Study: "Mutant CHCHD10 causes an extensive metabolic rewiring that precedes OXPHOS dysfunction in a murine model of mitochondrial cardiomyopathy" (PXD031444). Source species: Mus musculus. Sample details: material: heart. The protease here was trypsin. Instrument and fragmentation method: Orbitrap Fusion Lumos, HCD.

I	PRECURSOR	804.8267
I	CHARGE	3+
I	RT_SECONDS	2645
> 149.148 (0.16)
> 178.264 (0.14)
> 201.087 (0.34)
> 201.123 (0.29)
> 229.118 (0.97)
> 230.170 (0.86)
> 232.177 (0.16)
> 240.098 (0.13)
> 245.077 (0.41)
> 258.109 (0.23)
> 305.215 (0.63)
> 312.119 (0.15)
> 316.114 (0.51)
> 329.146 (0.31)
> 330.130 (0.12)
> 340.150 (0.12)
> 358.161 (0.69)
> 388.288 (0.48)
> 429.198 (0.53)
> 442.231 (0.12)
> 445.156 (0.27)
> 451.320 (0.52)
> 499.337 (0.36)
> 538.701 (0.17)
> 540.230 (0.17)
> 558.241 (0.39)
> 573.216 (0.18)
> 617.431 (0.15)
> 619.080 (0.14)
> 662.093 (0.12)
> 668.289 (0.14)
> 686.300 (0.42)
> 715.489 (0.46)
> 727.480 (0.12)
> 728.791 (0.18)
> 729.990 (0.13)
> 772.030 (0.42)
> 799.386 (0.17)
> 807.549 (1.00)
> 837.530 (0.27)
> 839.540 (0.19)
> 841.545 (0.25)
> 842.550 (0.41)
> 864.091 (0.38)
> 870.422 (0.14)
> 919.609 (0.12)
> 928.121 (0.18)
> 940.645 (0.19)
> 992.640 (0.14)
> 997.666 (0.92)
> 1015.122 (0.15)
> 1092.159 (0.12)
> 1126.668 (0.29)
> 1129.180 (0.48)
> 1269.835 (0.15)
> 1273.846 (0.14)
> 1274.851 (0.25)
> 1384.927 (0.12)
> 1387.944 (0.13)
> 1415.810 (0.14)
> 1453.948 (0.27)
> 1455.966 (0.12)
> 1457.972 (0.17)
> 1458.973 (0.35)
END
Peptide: LDEAEQLALK(tmtpro)GGK(tmtpro)K(tmtpro)
Certainty: 50%
Close rivals: LDEAEQIALK(tmtpro)GGK(tmtpro)K(tmtpro) (prob. 50%)
The sequence fits with Ile and with Leu.
Observed mass: 2411.458 Da
Identified fragments for the first candidate: 807.549: y7²⁺ | 229.118: b2 | 997.666: y4 | 358.161: b3 | 305.215: intact tag | 429.198: b4 | 451.320: y1 | 316.114: internal DEA | 715.489: y5²⁺ | 686.300: b6 | 772.030: y6²⁺ | 245.077: internal DE | 558.241: b5 | 864.091: y8²⁺ | 499.337: y4²⁺ | 201.087: internal EA | 329.146: internal AEQ | 201.123: a2 | 445.156: internal DEAE | 258.109: internal EQ | 940.645: y3 | 728.791: y12³⁺ | 928.121: y9²⁺ | 799.386: b7 | 540.230: b5-H2O | 312.119: internal EAE-H2O | 617.431: internal ALK(tmtpro) | 992.640: y10²⁺ | 1415.810: b10 | 870.422: b8 | 668.289: b6-H2O | 240.098: internal EQ-H2O | 340.150: b3-H2O | 919.609: y9-NH3²⁺ | 330.130: internal EAE | 442.231: internal AEQL